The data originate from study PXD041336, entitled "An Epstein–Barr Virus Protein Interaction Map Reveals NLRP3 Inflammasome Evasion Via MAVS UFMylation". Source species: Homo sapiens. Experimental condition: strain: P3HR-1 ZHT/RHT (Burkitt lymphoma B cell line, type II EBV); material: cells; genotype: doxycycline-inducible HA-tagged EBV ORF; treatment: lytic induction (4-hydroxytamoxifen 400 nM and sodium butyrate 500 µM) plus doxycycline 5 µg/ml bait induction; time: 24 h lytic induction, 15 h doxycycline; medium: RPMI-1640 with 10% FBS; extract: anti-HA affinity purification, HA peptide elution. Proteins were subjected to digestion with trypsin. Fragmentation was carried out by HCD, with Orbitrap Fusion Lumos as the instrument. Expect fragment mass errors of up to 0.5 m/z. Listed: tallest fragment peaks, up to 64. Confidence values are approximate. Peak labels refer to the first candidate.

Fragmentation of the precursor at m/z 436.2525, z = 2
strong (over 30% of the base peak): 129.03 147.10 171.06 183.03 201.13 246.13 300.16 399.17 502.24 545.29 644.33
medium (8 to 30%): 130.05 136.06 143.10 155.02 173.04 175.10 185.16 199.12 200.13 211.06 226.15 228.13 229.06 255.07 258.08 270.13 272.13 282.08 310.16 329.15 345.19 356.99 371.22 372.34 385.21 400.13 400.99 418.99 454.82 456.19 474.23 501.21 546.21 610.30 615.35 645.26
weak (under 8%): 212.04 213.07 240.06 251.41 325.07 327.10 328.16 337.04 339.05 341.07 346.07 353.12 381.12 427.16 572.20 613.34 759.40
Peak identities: y1 +K = 147.10; y4 +TRP = 501.21; y5 +A = 572.20; b2 +EV = 229.06; b3 +A = 300.16; b4 +A = 371.22; y1-H2O = 129.03; y2-H2O = 226.15; b2-H2O = 211.06; b3-H2O = 282.08; b4-H2O = 353.12; b6-H2O = 610.30; a2 = 201.13; a3 = 272.13; parent-H2O 2+ = 427.16; b4 iso1 = 372.34
Best candidate: EVAATRPK (confidence 0.70)